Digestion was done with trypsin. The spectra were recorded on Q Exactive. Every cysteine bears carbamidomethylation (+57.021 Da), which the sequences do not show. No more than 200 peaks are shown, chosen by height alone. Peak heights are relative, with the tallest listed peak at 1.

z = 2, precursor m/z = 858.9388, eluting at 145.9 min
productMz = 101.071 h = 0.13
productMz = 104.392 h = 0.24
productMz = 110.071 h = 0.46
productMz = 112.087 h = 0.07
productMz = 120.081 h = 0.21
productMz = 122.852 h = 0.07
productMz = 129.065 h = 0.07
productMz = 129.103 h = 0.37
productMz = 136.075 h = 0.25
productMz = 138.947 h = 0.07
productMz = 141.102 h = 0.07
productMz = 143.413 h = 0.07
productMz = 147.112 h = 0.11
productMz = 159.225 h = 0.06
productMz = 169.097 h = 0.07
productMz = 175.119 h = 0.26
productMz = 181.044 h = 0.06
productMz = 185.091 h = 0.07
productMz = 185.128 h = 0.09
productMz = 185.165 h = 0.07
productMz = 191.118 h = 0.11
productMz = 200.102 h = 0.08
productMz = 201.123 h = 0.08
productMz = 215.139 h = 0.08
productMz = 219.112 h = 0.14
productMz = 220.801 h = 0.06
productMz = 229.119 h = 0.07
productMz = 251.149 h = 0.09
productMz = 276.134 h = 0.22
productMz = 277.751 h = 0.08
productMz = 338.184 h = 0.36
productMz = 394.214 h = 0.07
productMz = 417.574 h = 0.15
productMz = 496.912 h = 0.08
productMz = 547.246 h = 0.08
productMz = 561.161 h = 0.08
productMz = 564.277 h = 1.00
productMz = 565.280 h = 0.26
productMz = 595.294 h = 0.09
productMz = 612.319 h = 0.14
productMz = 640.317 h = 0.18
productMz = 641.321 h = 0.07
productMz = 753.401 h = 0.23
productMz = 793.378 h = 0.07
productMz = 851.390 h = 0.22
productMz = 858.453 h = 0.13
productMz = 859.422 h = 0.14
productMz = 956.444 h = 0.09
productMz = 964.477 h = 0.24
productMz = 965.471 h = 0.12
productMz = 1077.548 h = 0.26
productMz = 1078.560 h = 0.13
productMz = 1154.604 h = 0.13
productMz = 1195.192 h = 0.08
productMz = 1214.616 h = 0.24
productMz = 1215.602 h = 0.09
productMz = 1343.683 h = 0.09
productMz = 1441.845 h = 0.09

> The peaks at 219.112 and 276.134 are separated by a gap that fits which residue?
The step is 57.022; glycine (G) has residue mass 57.021 and matches it.

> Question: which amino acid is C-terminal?
It is arginine (R).

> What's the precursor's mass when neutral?
The neutral mass is 1715.863 Da, from (m/z − 1.00728) × 2.

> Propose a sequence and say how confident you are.
AFGVQHLIATDPEYR
Reliability: 99%
Other possibilities: none close

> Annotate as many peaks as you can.
Imm-Q at 101.071, Imm-H at 110.071, Imm-R-NH3 at 112.087, Imm-F at 120.081, Imm-Y at 136.075, y1 at 175.119, internal IA at 185.128, a2 at 191.118, b2 at 219.112, internal HL at 251.149, b3 at 276.134, y2 at 338.184, y4-NH3 at 547.246, y4 at 564.277, y4 isotope at 565.280, b6 at 640.317, b6 isotope at 641.321, b7 at 753.401, y7 at 851.390, y8 at 964.477, y9 at 1077.548, y9 isotope at 1078.560, y10 at 1214.616

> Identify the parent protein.
HAD hydrolase, family IB (L490_3883, A0ABR4RDF0), residues 128 to 142.